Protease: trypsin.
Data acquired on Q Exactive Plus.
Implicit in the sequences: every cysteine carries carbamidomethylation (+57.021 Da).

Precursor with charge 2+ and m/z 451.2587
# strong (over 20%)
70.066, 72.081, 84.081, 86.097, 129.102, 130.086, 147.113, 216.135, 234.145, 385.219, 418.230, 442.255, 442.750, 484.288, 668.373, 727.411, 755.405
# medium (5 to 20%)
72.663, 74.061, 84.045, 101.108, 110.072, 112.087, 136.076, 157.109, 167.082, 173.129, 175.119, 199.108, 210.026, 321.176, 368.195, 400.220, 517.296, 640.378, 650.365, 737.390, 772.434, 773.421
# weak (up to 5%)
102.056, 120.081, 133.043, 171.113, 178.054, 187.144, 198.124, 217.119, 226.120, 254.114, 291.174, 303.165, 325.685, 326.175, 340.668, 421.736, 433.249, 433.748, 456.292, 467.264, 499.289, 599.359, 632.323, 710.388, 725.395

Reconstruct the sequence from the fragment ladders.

Precursor m/z 451.2587 at 2+ works out to 900.503 Da neutral mass.

The y series is read from the C-terminus and starts from water plus a proton (19.018):
y1 147.113: +128.095 = K
y2 234.145: +87.032 = S
y3 321.176: +87.031 = S
y4 418.230: +97.054 = P
y5 517.296: +99.066 = V
y6 632.323: +115.027 = D
The whole peptide (MH+) lies 269.19 above the last y ion, matching a gap (could be L/I + R, in either order)

Stepping through the b ions from the N-terminus, beginning from a proton (1.007):
b(n) 385.219: +384.212 = a gap of unknown composition
b(n) 484.288: +99.069 = V
b(n) 668.373: +184.085 = a gap (could be P + S, in either order)
b(n) 755.405: +87.032 = S
What is left from the last b ion to MH+ less water: 128.09 = K

Together the steps give [gap 269.19]DVPSSK, with each open stretch written as its mass.

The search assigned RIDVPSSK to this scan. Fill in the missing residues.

Gap 269.19 -> RI (269.185)
The peptide's calculated mass is 900.503 Da.

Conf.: 0.99
Ion assignments: {"y1": 147.113, "y2": 234.145, "y3": 321.176, "y4": 418.230, "y5": 517.296, "y6": 632.323, "b3": 385.219, "b4": 484.288, "b5 2+": 291.174, "b6": 668.373, "b7": 755.405, "y1-H2O": 129.102, "y1-NH3": 130.086, "y2-H2O": 216.135, "y2-NH3": 217.119, "y3-H2O": 303.165, "y4-H2O": 400.220, "y5-H2O": 499.289, "b3-NH3": 368.195, "b4-NH3": 467.264, "b6-H2O": 650.365, "b6-H2O 2+": 325.685, "b6-NH3 2+": 326.175, "b7-H2O": 737.390, "a4": 456.292, "a6": 640.378, "a7": 727.411, "precursor-H2O 2+": 442.255, "precursor-NH3 2+": 442.750, "imm. P": 70.066, "imm. V": 72.081, "imm. K-NH3": 84.081, "imm. L/I": 86.097, "imm. K": 101.108, "imm. R-NH3": 112.087}